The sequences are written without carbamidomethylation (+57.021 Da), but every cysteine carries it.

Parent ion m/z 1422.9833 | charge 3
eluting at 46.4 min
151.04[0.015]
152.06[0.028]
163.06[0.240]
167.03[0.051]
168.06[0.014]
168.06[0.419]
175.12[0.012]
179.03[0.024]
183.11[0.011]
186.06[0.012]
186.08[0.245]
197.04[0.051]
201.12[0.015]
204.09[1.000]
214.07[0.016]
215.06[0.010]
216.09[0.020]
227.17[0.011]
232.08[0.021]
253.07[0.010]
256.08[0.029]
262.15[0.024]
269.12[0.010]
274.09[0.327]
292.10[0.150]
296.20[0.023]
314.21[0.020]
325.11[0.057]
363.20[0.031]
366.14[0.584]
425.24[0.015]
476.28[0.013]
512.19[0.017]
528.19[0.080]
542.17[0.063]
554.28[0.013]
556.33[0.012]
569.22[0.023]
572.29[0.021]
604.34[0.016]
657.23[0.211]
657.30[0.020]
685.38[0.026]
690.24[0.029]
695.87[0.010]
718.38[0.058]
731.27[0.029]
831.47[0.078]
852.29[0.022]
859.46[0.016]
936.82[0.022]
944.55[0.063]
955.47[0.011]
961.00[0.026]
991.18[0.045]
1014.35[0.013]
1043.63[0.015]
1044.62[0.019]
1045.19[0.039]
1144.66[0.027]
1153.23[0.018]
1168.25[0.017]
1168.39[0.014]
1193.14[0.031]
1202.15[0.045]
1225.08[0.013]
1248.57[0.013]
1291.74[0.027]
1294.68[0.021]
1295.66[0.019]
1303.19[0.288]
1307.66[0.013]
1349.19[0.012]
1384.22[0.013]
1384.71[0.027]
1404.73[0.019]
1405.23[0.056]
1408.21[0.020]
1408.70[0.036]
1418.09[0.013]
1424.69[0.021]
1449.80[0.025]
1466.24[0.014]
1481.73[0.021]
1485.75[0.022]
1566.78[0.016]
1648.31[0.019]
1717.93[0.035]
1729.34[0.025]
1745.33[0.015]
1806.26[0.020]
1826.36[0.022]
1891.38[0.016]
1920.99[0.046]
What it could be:
1. LSLLEEPGNGTFTVILNQLTSR, glycosylated (about 1865 Da of glycan, composition uncertain) | 90%
Observed mass: 4265.928 Da
Peak identities:
168.06,oxonium HexNAc-2H2O
175.12,y1+
183.11,b2-H2O+
186.08,oxonium HexNAc-H2O
201.12,b2+
204.09,oxonium HexNAc
227.17,int LL
262.15,y2+
269.12,int PGN
296.20,b3-H2O+
314.21,b3+
363.20,y3+
366.14,oxonium HexHexNAc
476.28,y4+
528.19,oxonium Hex2HexNAc
556.33,b5+
604.34,y5+
685.38,b6+
718.38,y6+
831.47,y7+
859.46,y16++
936.82,Y2+++
944.55,y8+
1144.66,y10+
1291.74,y11+
1303.19,Y1++
1404.73,Y2++
1405.23,Y2++ M+1
1449.80,y13+
1485.75,Y3++
1566.78,Y4++

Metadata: Digestion protease: trypsin. Fragmentation type: HCD.